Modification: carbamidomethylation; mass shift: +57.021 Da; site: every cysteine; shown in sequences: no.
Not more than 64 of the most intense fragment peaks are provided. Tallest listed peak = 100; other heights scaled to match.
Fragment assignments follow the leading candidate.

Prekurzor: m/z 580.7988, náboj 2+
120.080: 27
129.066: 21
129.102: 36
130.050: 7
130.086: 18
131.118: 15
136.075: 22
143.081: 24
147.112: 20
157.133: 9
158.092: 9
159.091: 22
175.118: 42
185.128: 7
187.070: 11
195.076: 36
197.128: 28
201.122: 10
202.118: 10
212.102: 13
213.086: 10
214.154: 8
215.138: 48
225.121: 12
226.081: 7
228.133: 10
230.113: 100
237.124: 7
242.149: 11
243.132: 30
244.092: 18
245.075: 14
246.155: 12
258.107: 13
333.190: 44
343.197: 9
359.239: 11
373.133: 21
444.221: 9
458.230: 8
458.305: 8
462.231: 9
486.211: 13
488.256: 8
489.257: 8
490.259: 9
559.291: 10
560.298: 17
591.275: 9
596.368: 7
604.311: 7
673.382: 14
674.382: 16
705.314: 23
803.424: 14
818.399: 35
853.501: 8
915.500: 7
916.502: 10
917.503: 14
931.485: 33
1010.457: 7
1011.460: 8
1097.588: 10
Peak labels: 147.11 y1+, 333.19 y2+, 462.23 y3+, 591.28 y4+, 705.31 y5+, 818.40 y6+, 931.49 y7+, 230.11 b2+, 343.20 b3+, 129.10 y1-H2O+, 130.09 y1-NH3+, 444.22 y3-H2O+, 212.10 b2-H2O+, 213.09 b2-NH3+, 202.12 a2+, 373.13 int(NEE), 159.09 imm(W)
Top hit: TQILNEEWK
Match confidence: 99%
Chemical formula: C52H81N13O17; Intensity explained: 38%; Backbone bonds with an ion: 7 of 8; Residues whose order the peaks leave open: T1-Q2

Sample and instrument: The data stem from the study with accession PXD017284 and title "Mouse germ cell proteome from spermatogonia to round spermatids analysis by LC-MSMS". The sample analysed here came from Mus musculus. Digestion of the proteins employed trypsin. The mass spectrometer used was Q Exactive HF, with HCD as the fragmentation method.